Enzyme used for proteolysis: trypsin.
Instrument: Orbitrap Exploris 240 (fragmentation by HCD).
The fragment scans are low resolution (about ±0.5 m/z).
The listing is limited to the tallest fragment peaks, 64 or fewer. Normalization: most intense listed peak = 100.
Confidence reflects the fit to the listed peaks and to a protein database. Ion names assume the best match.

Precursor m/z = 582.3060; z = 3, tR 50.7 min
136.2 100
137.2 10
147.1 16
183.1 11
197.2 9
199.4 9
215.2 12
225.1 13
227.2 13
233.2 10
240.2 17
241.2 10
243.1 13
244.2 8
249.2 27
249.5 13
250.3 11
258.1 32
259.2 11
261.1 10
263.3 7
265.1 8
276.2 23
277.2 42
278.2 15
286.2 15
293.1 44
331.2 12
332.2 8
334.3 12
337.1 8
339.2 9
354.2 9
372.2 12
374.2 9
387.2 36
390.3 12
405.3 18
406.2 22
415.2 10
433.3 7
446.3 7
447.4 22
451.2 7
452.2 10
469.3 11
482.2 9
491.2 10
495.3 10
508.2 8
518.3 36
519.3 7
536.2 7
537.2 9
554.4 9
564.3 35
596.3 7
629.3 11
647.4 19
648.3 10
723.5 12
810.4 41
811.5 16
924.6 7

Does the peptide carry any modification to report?
No modification to report.

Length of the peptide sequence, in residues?
The peptide has 14 residues.

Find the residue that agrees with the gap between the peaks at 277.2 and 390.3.
The match is leucine or isoleucine (L/I): gap 113.1, residue mass 113.1.

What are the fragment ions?
147.1	y1
276.2	y2
405.3	y3
518.3	y4
647.4	y5
810.4	y6
277.2	b2
390.3	b3
723.5	b6
258.1	y2-H2O
387.2	y3-H2O
372.2	b3-H2O
249.2	a2
136.2	imm. Y
648.3	y5 isotope
811.5	y6 isotope

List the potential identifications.
YLIFADVIYELEEK 99%

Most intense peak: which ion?
What appears at m/z 136.2 is imm. Y, namely the immonium ion of tyrosine.

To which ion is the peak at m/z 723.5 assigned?
The annotation at m/z 723.5 is b6, which stands for the first 6 residues (YLIFAD), charge 1+.

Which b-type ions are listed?
b2, b3 and b6.

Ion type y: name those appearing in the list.
y1, y2, y3, y4, y5 and y6.